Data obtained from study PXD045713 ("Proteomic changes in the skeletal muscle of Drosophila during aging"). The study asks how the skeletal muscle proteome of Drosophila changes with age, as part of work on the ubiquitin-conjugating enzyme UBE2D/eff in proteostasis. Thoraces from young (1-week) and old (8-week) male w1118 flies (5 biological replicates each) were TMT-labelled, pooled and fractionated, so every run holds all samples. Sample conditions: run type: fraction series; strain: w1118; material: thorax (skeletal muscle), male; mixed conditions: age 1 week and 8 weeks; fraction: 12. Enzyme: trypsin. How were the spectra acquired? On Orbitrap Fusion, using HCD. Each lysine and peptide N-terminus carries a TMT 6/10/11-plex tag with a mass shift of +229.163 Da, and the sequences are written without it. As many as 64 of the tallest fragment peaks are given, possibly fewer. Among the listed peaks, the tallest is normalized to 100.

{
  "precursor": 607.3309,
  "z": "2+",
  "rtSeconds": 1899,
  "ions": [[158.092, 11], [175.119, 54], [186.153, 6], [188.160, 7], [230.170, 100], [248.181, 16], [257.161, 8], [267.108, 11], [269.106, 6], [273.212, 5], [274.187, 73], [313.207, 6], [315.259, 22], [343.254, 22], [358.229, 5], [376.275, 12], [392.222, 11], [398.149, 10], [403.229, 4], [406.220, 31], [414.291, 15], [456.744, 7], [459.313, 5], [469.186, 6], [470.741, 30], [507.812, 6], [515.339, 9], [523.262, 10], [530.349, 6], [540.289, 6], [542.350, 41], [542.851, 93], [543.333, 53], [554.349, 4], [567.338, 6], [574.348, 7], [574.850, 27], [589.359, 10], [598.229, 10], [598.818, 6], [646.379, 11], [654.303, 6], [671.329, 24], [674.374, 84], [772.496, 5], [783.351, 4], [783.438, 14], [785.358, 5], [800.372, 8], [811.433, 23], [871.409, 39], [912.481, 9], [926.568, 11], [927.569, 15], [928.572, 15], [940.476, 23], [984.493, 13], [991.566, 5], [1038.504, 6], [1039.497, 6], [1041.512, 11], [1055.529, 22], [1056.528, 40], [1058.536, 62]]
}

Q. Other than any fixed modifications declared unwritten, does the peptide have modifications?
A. Negative.

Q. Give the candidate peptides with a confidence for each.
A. IAEMHEVR (very strong, 99%)

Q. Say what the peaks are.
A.
158.092: y1-NH3+
175.119: y1+
230.170: intact tag
257.161: y2-NH3+
267.108: int. HE
269.106: int. MH
274.187: y2+
315.259: a1+
343.254: b1+
398.149: int. EMH
403.229: y3+
406.220: b5++
414.291: b2+
469.186: int. AEMH
470.741: b6++
515.339: a3+
523.262: y4-NH3+
540.289: y4+
543.333: b3+
598.818: prec-NH3++
646.379: a4+
654.303: y5-NH3+
671.329: y5+
674.374: b4+
783.351: y6-NH3+
783.438: a5+
800.372: y6+
811.433: b5+
871.409: y7+
912.481: a6+
940.476: b6+

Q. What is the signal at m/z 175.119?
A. Peak at m/z 175.119, assigned y1+: the last residue (R), charge 1+.

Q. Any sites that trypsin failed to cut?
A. Missed cleavages: none.